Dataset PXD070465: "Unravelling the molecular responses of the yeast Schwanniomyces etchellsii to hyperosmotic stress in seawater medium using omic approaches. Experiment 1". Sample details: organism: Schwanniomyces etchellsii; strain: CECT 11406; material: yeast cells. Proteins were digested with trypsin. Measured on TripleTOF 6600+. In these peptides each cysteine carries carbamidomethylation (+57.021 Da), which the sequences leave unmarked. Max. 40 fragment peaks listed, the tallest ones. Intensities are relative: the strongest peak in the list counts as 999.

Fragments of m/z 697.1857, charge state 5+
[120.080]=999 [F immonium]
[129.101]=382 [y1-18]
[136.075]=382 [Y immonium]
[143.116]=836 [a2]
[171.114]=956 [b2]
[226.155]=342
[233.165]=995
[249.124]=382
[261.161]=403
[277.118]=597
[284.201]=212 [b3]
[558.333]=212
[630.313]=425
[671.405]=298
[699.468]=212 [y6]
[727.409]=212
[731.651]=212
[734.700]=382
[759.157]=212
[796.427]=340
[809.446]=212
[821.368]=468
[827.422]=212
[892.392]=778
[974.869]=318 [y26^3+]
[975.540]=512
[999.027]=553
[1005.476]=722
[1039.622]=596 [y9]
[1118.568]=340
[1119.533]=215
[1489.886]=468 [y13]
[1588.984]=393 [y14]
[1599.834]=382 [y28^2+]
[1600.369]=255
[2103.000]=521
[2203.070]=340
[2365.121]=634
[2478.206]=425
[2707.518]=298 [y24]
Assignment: AVIFETNGGELQYKDIDVPKPKPNEILINVK
Confidence in the match: very likely, 90%
Next best: n/a
Modifications: none; Calculated mass: 3480.8868 Da; Error: +1.5 ppm; Bond coverage: 8 of 30; Order taken from the database: A1-V2, F4-E5, T6-N7, G8-D17, P19-K22, P23-E25, I26-K31